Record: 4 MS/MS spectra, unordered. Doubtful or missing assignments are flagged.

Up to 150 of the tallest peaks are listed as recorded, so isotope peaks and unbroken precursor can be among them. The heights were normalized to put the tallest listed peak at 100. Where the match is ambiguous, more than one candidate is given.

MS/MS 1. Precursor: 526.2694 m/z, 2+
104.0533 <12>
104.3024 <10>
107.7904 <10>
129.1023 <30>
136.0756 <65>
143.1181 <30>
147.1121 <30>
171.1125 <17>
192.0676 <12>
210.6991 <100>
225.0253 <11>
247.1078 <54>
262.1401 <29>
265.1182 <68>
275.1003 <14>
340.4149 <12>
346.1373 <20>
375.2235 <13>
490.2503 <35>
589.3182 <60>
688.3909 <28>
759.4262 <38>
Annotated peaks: 129.1023 y1-H2O, 136.0756 imm(Y), 143.1181 int AV-CO, 147.1121 y1, 171.1125 int AV, 262.1401 y2, 265.1182 a2, 275.1003 b2-H2O, 346.1373 b3-H2O, 375.2235 y3, 490.2503 y4, 589.3182 y5, 688.3909 y6, 759.4262 y7
Possible identities:
- EYAVVN(+0.98)LDK - almost certain
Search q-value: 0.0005 | Species: Bacillus subtilis | Precursor neutral mass: 1050.524 Da | Order taken from the database: E1-Y2

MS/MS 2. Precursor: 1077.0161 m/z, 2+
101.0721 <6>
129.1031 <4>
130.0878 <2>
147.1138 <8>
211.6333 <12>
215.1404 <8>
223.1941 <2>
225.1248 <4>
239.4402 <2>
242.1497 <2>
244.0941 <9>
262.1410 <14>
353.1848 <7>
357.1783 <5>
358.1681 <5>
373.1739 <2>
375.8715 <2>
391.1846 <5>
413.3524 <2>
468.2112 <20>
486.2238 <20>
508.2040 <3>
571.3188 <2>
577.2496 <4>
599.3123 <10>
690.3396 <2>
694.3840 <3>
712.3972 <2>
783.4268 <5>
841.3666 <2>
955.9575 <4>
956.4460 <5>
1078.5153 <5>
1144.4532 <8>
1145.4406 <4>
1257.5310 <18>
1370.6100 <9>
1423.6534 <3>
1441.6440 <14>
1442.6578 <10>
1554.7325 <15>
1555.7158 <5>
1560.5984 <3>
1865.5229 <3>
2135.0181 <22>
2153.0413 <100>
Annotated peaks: 101.0721 imm(Q), 129.1031 y1-H2O, 130.0878 y1-NH3, 147.1138 y1, 215.1404 a2, 225.1248 b2-H2O, 242.1497 int LQ, 244.0941 int QD, 262.1410 y2, 353.1848 b3-H2O, 357.1783 int LQD, 373.1739 y3-H2O, 391.1846 y3, 468.2112 b4-H2O, 486.2238 b4, 577.2496 y5, 599.3123 b5, 690.3396 y6, 694.3840 b6-H2O, 712.3972 b6, 783.4268 b7, 841.3666 y7, 955.9575 y17 2+, 1144.4532 y10, 1257.5310 y11, 1370.6100 y12, 1423.6534 y13-H2O, 1441.6440 y13, 1442.6578 y13 13C, 1554.7325 y14, 2153.0413 precursor
Possible identities:
- ELQDIIAILGMDELGEEDK with a sodium ion in place of a proton (+21.982 Da); the site is not settled - highly likely
Species: Bacillus subtilis | Precursor neutral mass: 2152.018 Da

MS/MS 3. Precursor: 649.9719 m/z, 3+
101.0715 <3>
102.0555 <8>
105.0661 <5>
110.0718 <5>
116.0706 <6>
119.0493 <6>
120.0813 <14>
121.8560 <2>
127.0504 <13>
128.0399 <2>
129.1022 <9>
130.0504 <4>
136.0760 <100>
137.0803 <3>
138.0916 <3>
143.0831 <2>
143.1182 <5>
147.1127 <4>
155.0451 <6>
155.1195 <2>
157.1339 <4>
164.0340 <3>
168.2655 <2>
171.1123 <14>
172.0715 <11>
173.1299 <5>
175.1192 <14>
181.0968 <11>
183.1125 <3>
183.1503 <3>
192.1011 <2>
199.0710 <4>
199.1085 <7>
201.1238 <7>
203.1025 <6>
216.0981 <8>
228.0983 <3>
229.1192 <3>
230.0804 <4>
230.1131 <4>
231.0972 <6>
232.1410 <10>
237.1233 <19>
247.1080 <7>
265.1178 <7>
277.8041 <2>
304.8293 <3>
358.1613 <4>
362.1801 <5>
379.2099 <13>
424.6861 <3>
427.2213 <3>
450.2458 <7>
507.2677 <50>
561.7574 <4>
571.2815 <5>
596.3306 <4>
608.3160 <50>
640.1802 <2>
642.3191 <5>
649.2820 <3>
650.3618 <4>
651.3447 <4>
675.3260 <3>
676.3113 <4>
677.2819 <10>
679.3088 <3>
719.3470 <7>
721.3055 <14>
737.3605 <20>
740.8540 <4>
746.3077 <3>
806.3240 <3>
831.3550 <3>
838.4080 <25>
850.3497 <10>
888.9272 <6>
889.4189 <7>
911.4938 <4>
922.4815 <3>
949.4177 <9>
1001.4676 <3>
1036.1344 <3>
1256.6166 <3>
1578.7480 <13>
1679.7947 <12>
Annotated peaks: 102.0555 imm(E), 120.0813 imm(F), 136.0760 imm(Y), 137.0803 imm(Y) 13C, 155.0451 b2-NH3, 171.1123 int PT-CO, 172.0715 b2, 173.1299 int TV-CO, 175.1192 y1, 181.0968 int PT-H2O, 183.1125 int TV-H2O, 199.1085 int PT, 201.1238 int TV, 203.1025 int TE-CO, 229.1192 int VE, 230.1131 int TGA, 231.0972 int TE, 232.1410 y2, 237.1233 int YT-CO, 247.1080 int YT-H2O, 265.1178 int YT, 362.1801 y3-NH3, 379.2099 y3, 450.2458 y4, 507.2677 y5, 608.3160 y6, 737.3605 y7, 831.3550 b8-NH3, 838.4080 y8, 888.9272 y16 2+, 1001.4676 y9, 1578.7480 y14, 1679.7947 y15
Possible identities:
- GNPTVEVEVYTETGAFGR and a sodium ion in place of a proton (+21.982 Da), position not fixed by the fragments - highly likely
Species: Bacillus subtilis | Precursor neutral mass: 1946.894 Da

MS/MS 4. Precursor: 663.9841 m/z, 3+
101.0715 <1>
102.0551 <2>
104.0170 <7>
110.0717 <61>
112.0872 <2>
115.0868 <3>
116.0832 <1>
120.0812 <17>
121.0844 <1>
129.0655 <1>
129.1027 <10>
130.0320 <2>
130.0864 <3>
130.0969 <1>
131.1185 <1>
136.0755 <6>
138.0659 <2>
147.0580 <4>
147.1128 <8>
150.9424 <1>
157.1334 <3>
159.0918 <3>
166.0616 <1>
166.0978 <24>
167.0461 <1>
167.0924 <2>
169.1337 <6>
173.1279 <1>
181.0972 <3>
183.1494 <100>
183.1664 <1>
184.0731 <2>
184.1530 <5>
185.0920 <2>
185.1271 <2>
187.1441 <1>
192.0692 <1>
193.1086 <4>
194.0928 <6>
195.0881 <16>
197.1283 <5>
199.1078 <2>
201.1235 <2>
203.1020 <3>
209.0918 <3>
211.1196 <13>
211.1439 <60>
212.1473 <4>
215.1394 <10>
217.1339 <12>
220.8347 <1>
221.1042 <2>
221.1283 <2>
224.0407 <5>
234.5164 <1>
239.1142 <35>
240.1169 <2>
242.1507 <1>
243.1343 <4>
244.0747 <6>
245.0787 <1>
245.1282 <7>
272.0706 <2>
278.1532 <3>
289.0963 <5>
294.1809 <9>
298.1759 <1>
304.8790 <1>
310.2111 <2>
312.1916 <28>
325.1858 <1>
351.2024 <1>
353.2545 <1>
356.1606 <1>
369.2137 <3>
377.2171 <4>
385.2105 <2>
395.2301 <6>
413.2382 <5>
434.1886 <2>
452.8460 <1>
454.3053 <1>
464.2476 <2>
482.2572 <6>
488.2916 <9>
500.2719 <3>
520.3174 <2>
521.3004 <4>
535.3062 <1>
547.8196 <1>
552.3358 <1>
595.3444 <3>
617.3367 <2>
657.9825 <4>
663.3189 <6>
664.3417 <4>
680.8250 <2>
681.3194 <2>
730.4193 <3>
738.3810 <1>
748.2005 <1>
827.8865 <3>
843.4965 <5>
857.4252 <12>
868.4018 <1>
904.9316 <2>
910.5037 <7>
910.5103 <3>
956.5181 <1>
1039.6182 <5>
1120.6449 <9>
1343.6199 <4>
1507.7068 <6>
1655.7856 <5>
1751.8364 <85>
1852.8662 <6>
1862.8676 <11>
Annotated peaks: 101.0715 imm(Q), 110.0717 imm(H), 112.0872 imm(R-NH3), 120.0812 imm(F), 121.0844 imm(F) 13C, 136.0755 imm(Y), 211.1196 a2, 221.1042 b2-H2O, 239.1142 b2, 240.1169 b2 13C, 657.9825 precursor-H2O 3+, 680.8250 y10 2+, 827.8865 y12 2+, 857.4252 y6, 1343.6199 y10-NH3, 1507.7068 y11, 1751.8364 y13, 1852.8662 y14
Possible identities:
- HTPFFSN(-17.03)YRPQFYFR - less likely
Precursor neutral mass: 1988.930 Da

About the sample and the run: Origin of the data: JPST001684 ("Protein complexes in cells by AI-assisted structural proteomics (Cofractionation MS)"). The biological source of the sample is Bacillus subtilis subsp. subtilis str. 168. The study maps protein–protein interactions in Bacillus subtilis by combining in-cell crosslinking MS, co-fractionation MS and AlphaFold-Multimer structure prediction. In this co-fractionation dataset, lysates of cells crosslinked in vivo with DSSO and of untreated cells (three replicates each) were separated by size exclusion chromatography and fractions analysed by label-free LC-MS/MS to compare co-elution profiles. Protein digestion was performed with trypsin. The instrument in this experiment was Q Exactive.